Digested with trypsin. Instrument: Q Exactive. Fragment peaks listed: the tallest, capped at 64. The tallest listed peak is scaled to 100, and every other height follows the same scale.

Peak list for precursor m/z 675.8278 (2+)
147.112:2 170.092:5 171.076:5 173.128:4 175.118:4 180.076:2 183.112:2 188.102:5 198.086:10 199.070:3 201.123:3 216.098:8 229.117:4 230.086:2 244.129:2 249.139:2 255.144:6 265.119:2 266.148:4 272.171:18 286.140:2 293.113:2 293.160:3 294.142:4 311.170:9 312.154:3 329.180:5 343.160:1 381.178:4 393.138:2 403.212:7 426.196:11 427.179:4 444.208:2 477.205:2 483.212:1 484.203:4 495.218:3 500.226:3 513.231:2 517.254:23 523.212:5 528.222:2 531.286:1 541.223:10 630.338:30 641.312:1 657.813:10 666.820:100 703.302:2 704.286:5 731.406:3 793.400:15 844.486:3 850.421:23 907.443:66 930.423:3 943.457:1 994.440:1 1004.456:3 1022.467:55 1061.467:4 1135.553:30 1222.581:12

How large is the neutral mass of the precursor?
1349.641 Da [(m/z − 1.00728) × 2].

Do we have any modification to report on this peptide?
No, none to report.

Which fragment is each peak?
175.118 = y1 +R, 272.171 = y2 +P, 403.212 = y3 +M, 517.254 = y4 +N, 630.338 = y5 +I, 793.400 = y6 +Y, 850.421 = y7 +G, 907.443 = y8 +G, 1022.467 = y9 +D, 1135.553 = y10 +L, 1222.581 = y11 +S, 216.098 = b2 +QS, 329.180 = b3 +L, 444.208 = b4 +D, 255.144 = y2-NH3, 500.226 = y4-NH3, 1004.456 = y9-H2O, 198.086 = b2-H2O, 199.070 = b2-NH3, 311.170 = b3-H2O, 312.154 = b3-NH3, 426.196 = b4-H2O, 427.179 = b4-NH3, 484.203 = b5-NH3, 541.223 = b6-NH3, 703.302 = b7-H2O, 704.286 = b7-NH3, 930.423 = b9-H2O, 1061.467 = b10-H2O, 188.102 = a2, 666.820 = precursor-H2O++, 173.128 = SL-CO internal, 183.112 = SL-H2O internal, 201.123 = SL internal, 229.117 = LD internal, 286.140 = LDG internal, 343.160 = LDGG internal, 393.138 = DGGY internal

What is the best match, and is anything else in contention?
QSLDGGYINMPR (high, 99%)

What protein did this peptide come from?
Mitotic checkpoint serine/threonine-protein kinase BUB1 (BUB1, F4IVI0), residues 447 to 458; number of other genes with the same peptide: 2.

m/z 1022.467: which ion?
mz=1022.467; ion=y9; description=the last 9 residues (DGGYINMPR), charge 1+

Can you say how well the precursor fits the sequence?
The mass error is +0.9 ppm, as the calculated m/z is 675.8272.

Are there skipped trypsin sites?
No missed cleavages.